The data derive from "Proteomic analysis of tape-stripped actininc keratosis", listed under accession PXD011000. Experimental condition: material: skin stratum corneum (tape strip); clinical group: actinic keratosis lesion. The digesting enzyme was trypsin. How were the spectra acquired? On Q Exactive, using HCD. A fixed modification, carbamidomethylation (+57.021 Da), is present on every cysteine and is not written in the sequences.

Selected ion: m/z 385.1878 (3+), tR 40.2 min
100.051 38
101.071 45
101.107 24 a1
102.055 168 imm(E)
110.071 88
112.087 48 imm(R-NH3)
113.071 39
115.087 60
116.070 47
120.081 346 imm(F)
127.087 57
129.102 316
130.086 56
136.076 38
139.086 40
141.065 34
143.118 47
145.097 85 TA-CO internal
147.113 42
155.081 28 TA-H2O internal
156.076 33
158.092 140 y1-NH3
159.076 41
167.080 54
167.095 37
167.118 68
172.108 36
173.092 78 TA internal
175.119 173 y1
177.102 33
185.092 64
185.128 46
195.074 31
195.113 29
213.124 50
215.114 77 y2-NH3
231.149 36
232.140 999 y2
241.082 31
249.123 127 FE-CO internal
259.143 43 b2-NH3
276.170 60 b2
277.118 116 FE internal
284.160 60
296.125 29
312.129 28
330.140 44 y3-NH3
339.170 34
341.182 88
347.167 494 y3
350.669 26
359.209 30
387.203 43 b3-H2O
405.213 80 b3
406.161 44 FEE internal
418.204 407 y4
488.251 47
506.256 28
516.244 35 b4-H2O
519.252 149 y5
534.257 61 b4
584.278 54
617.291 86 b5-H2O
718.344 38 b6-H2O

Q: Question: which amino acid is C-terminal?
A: Arginine (R).

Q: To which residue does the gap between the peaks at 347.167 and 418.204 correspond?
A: Gap 71.037: alanine (A), residue mass 71.037.

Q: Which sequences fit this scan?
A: KFEETTADGR
Confidence: very high, 99%

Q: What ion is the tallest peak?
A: The peak at m/z 232.140 is y2: the last 2 residues (GR), charge 1+.